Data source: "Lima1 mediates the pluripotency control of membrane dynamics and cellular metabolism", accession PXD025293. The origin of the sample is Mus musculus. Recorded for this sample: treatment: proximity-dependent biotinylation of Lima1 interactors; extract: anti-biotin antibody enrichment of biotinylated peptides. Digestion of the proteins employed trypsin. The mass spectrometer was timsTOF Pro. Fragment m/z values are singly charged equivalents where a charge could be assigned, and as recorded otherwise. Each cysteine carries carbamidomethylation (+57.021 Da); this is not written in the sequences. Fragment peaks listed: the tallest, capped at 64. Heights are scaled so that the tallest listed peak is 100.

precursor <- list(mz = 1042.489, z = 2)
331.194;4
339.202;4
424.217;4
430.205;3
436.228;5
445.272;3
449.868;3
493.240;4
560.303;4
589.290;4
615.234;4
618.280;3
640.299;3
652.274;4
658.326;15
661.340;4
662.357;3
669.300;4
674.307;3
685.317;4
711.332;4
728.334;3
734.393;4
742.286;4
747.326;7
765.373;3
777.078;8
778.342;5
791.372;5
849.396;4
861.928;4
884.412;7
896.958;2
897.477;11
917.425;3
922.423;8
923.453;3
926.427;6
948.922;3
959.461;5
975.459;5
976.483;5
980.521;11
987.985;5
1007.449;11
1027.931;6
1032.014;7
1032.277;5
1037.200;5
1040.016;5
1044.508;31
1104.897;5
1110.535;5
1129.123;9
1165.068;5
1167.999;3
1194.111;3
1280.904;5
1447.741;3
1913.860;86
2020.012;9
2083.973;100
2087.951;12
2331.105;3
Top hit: VAPADGFSDLAM[+15.9949]QVM[+15.9949]TSPSK (very likely, 90%)
Modified residues: oxidation on M12 and oxidation on M15 | Molecular formula: C88H142N22O32S2 | Monoisotopic mass: 2082.9602 Da | Intensity explained: 48% | Bond coverage: 6 of 19 | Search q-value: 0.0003 | Protein: Golgi apparatus protein 1 (Glg1, Q61543) | Position in protein: 1121-1140 | Taxon: Mus musculus
Assigned peaks: prec at 2083.973; y18 at 1913.860; b11 at 1044.508; b7 at 658.326; b6-H2O at 493.240; b4 at 339.202; y3 at 331.194; y18-NH3²⁺ at 948.922; b7-H2O at 640.299; y7 at 765.373